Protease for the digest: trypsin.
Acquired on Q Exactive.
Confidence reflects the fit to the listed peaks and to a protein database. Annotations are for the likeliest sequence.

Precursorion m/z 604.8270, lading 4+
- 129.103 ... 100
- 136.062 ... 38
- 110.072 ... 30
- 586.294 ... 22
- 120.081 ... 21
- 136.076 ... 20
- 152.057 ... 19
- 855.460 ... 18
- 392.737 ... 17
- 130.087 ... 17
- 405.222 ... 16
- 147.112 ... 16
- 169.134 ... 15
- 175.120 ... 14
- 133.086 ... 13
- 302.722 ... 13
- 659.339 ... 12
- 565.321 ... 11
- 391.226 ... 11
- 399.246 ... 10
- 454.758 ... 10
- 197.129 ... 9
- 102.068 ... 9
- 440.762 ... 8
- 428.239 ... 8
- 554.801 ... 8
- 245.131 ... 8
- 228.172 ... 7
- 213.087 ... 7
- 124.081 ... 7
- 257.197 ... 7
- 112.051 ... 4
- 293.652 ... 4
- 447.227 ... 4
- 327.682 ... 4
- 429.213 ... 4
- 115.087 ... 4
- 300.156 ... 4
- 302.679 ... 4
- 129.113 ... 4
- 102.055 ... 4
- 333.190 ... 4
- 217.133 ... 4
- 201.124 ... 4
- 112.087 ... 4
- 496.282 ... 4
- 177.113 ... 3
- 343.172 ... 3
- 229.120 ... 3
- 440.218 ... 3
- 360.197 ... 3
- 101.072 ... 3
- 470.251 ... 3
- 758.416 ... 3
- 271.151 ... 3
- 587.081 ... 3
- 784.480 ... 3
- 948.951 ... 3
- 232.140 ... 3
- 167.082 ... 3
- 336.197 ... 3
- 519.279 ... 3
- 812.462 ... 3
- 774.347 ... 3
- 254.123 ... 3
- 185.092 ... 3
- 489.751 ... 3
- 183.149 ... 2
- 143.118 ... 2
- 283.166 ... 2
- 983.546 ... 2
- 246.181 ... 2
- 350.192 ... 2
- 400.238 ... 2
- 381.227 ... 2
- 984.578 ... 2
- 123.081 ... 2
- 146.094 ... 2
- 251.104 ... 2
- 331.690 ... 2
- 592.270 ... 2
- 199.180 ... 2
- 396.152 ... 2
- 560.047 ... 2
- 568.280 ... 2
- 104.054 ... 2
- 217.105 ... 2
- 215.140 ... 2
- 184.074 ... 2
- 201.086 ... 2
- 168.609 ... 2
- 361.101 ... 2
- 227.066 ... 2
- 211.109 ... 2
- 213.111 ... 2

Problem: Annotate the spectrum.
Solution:
| m/z | ion |
|---|---|
| 147.112 | y1 +K |
| 246.181 | y2 +V |
| 496.282 | y4 +SY |
| 659.339 | y5 +Y |
| 758.416 | y6 +V |
| 855.460 | y7 +P |
| 428.239 | y7++ |
| 983.546 | y8 +K |
| 271.151 | b2 +NR |
| 399.246 | b3 +K |
| 254.123 | b6+++ +PS[Phospho]P |
| 129.103 | y1-H2O |
| 130.087 | y1-NH3 |
| 228.172 | y2-H2O |
| 565.321 | b5-H3PO4 |
| 283.166 | b5-H3PO4++ |
| 331.690 | b6-H3PO4++ |
| 405.222 | b7-H3PO4++ |
| 454.758 | b8-H3PO4++ |
| 519.279 | b9-H3PO4++ |
| 554.801 | b10-H3PO4++ |
| 300.156 | internal-VEA |
| 447.227 | internal-FVEA |
| 102.055 | imm E |
| 112.087 | imm R-NH3 |
| 120.081 | imm F |
| 129.113 | imm R |
| 136.076 | imm Y |

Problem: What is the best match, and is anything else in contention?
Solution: NRKPS[Phospho]PFVEAVKKPVYSYVK
Chance of being right: 99%

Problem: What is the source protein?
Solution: DUF500 and UBA/TS-N domain-containing protein (NCU05881, Q7S527), residues 371 to 390.

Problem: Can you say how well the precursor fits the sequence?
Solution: Referenced to the computed m/z of 604.8252, the error is +3.0 ppm.